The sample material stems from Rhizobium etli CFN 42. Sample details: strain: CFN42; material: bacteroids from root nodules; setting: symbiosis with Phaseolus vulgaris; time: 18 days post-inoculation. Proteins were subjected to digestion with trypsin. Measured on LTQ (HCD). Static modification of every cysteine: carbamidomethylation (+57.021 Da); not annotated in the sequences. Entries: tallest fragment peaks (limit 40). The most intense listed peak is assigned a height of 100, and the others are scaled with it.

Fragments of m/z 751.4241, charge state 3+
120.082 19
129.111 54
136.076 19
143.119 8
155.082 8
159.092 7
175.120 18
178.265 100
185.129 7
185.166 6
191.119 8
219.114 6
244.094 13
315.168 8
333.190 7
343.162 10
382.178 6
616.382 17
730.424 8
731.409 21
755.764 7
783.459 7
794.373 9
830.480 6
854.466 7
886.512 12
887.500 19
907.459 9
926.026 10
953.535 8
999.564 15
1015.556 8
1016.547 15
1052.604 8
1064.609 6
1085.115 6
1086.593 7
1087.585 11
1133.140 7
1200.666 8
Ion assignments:
* 175.120 = y1 +R
* 333.190 = y3 +GT
* 616.382 = y6 +GLL
* 731.409 = y7 +N(+0.98)
* 830.480 = y8 +V
* 887.500 = y9 +G
* 1016.547 = y10 +E
* 1087.585 = y11 +A
* 1200.666 = y12 +L
* 244.094 = b3 +AGD
* 343.162 = b4 +V
* 854.466 = b9
* 953.535 = b10 +V
* 1052.604 = b11 +V
* 315.168 = a4
Best candidate: AGDVILADVVVLAEGVN(+0.98)GLLGTR
Probability correct: 0.98
Close rivals: none
Modifications: deamidation on N17; Chemical formula: C99H170N26O33; Matched intensity: 33%; Bond coverage: 13 of 22; Organism: Rhizobium etli